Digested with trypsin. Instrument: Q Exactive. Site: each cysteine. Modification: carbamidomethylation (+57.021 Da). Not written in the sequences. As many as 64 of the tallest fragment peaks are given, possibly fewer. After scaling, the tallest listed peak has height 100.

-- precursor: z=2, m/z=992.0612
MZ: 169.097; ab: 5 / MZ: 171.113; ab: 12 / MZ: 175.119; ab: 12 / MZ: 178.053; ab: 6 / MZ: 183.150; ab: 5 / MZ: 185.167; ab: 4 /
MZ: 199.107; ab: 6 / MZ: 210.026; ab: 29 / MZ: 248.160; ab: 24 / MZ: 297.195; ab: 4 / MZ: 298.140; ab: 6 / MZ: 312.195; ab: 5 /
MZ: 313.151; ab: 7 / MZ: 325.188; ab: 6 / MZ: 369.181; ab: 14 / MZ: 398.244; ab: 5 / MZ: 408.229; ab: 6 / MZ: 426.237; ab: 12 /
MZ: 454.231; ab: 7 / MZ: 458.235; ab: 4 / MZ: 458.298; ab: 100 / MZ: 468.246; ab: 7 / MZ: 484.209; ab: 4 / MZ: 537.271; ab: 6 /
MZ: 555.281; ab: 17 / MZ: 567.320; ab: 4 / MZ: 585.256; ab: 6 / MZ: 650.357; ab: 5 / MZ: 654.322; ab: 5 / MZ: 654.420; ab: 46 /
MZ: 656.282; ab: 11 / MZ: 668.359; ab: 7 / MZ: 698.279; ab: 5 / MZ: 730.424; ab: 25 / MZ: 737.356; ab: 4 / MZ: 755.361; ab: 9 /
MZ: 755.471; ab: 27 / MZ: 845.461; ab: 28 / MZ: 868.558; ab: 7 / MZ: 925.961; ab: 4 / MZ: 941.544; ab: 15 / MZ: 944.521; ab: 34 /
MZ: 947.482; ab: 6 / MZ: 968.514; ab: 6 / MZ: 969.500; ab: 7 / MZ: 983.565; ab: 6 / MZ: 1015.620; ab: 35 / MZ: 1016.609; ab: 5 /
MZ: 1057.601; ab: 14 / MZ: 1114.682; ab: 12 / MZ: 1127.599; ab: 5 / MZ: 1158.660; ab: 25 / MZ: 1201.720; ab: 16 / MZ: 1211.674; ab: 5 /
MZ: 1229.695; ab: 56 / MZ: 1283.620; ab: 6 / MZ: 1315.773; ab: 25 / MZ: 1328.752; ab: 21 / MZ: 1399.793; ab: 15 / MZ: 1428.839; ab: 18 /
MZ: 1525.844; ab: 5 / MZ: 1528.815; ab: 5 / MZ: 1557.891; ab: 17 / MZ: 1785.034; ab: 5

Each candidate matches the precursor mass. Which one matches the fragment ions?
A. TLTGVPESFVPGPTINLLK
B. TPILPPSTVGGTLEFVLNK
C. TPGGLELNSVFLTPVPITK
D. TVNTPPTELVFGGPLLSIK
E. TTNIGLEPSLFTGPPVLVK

C (TPGGLELNSVFLTPVPITK).

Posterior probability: 0.99
Fragment annotation: 171.113 a2, 199.107 b2, 248.160 y2, 312.195 internal LTP, 313.151 b4, 325.188 internal PGGL, 408.229 b5-H2O, 426.237 b5, 454.231 internal PGGLE, 458.298 y4, 537.271 b6-H2O, 555.281 b6, 650.357 b7-H2O, 654.420 y6, 668.359 b7, 755.471 y7, 868.558 y8, 941.544 y18^2, 968.514 b10, 983.565 precursor-NH3^2, 1015.620 y9, 1114.682 y10, 1201.720 y11, 1315.773 y12, 1428.839 y13, 1525.844 b15, 1557.891 y14, 1785.034 y17